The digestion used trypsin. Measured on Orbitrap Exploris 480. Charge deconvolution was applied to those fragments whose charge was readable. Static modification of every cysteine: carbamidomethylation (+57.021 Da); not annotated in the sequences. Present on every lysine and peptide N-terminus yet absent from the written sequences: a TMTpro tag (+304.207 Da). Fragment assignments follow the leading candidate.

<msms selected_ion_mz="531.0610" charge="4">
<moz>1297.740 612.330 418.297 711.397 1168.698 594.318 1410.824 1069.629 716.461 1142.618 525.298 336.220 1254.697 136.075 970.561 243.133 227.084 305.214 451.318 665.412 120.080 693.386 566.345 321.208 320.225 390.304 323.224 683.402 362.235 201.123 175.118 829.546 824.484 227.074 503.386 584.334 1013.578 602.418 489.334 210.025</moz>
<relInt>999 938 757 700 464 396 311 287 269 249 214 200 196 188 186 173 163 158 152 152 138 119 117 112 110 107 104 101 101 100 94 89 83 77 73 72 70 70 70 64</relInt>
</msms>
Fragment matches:
175.12  y1 +R
970.56  y5
1069.63  y6 +V
1168.70  y7 +V
1297.74  y8 +E
1410.82  y9 +L
362.24  b1 +G
525.30  b2 +Y
612.33  b3 +S
711.40  b4 +V
824.48  b5 +L
594.32  b3-H2O
693.39  b4-H2O
584.33  a3
683.40  a4
243.13  internal LE
136.08  imm Y
305.21  intact tag
ID: GYSVLEVVEAYKR
Confidence in the match: 0.99
Modifications: only the fixed ones | Formula: C85[13C]14H159N19[15N]4O27 | Theoretical neutral mass: 2120.2127 Da | Precursor error: +1.0 ppm | Cleavages seen: 9 of 12 | Observed mass: 2120.215 Da | Stretches of unproven order: E9-K12